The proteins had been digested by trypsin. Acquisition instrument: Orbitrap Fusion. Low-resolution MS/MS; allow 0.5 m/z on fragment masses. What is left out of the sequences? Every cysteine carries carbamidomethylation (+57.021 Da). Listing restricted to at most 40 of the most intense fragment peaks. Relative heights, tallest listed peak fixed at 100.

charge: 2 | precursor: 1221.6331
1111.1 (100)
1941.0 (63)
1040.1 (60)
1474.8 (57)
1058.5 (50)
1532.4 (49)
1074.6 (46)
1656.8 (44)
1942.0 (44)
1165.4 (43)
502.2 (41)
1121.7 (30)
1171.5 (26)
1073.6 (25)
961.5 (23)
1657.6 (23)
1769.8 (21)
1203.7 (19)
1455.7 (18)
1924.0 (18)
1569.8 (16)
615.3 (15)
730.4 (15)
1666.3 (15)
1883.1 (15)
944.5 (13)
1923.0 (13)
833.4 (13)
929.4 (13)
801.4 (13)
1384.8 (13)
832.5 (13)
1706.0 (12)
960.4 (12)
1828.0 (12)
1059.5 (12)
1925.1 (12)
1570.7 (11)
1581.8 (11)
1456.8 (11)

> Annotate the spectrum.
y4 (502.2) | y5 +L (615.3) | y6 +D (730.4) | y7 +A (801.4) | y8 +Q (929.4) | y9 +E (1058.5) | y10 +I (1171.5) | y13 +GNL (1455.7) | y14 +N (1569.8) | y15 +S (1656.8) | y16 +L (1769.8) | y17 +L (1883.1) | y19++ +PV (1040.1) | y20++ +Y (1121.7) | b13 (1384.8) | b17 (1828.0) | b18 +L (1941.0) | b18-H2O (1923.0) | b18-NH3 (1924.0) | y9 M+1 (1059.5) | y13 M+1 (1456.8) | y14 M+1 (1570.7) | y15 M+1 (1657.6) | b18-NH3 M+1 (1925.1) | b18 M+1 (1942.0)

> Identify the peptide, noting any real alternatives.
SLYPVLLSNGNLIEQADLPDDR
ID confidence: 99%